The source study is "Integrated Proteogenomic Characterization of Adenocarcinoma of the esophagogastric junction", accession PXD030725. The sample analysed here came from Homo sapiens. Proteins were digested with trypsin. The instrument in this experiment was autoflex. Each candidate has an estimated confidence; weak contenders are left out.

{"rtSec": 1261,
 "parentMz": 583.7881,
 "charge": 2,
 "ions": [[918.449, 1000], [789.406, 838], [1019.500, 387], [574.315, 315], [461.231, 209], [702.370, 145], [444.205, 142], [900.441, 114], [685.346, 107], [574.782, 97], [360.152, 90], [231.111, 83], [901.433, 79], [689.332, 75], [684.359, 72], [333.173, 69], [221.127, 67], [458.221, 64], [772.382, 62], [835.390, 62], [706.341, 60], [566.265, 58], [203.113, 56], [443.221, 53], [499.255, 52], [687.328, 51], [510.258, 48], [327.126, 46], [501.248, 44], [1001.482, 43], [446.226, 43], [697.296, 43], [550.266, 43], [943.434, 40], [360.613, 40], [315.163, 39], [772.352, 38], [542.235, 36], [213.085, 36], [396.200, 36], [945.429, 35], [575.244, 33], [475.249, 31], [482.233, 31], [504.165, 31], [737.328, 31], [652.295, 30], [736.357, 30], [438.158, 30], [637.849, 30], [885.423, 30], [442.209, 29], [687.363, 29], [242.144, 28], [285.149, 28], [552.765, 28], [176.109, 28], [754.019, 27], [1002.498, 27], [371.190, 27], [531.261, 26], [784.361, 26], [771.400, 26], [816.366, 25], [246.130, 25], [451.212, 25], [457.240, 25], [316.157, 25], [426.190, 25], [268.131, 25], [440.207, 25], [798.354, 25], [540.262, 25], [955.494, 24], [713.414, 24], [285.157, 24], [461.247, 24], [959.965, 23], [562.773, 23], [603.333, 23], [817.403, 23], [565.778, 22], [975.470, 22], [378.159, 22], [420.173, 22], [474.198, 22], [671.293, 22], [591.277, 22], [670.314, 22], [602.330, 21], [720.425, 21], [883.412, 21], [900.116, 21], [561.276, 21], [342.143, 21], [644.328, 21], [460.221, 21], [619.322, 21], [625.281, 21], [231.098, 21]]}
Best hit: FTESQLQEGK
Probability: 0.99
Elemental formula: C50H79N13O19 | Precursor mass error: +0.1 ppm | Cleavages seen: 7 of 9 | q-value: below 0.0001 | From protein: Transgelin (TAGLN, Q01995) | Location: 163-172 | Protein's organism: Homo sapiens | Observed mass: 1165.562 Da | Order not fixed by the main ion series: E8-K10
Ions assigned: 918.449 y8, 789.406 y7, 1019.500 y9, 574.315 y5, 461.231 y4, 702.370 y6, 444.205 y4-NH3, 900.441 y8-H2O, 685.346 y6-NH3, 574.782 precursor-H2O^2, 360.152 b3-H2O, 231.111 b2-H2O, 901.433 y8-NH3, 684.359 y6-H2O, 333.173 y3, 221.127 a2, 458.221 int ESQL, 772.382 y7-NH3, 706.341 b6, 443.221 y4-H2O, 510.258 y9^2, 501.248 y9-H2O^2, 1001.482 y9-H2O, 315.163 y3-H2O, 213.085 int TE-H2O, 945.429 b8-H2O, 575.244 b5-H2O, 371.190 int LQE, 771.400 y7-H2O, 451.212 y8-NH3^2, 457.240 int SQLQ, 316.157 y3-NH3, 378.159 b3, 231.098 int TE